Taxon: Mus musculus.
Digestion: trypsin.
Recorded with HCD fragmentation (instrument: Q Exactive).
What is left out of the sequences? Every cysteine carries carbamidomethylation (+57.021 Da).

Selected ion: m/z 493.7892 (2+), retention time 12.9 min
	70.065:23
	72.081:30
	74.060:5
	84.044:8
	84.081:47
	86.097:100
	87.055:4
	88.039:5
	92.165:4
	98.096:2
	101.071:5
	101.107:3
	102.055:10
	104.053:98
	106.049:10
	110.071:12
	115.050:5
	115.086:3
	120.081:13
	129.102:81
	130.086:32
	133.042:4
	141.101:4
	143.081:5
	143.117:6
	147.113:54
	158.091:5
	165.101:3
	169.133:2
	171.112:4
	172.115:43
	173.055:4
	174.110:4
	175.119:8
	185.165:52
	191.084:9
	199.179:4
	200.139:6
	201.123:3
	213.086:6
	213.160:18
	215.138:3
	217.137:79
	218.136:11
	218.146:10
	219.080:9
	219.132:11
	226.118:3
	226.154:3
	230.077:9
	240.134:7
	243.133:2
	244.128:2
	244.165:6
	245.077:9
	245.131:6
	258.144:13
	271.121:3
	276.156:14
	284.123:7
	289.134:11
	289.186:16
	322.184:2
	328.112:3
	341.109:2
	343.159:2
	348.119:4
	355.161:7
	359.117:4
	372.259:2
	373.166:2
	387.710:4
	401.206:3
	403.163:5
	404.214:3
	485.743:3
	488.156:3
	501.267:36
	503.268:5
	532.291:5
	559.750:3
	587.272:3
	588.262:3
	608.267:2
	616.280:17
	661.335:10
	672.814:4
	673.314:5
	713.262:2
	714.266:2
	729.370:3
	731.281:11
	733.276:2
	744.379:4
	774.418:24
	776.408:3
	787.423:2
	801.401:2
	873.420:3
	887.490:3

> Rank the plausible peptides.
1. VIIECKPK 99%

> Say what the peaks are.
147.113  y1
244.165  y2
372.259  y3
532.291  y4
661.335  y5
774.418  y6
387.710  y6 2+
887.490  y7
213.160  b2
129.102  y1-H2O
130.086  y1-NH3
226.154  y2-H2O
185.165  a2
403.163  IEC internal
70.065  imm. P
72.081  imm. V
84.044  imm. E-H2O
84.081  imm. K-NH3
86.097  imm. L/I
101.107  imm. K
102.055  imm. E
133.042  imm. C(cam)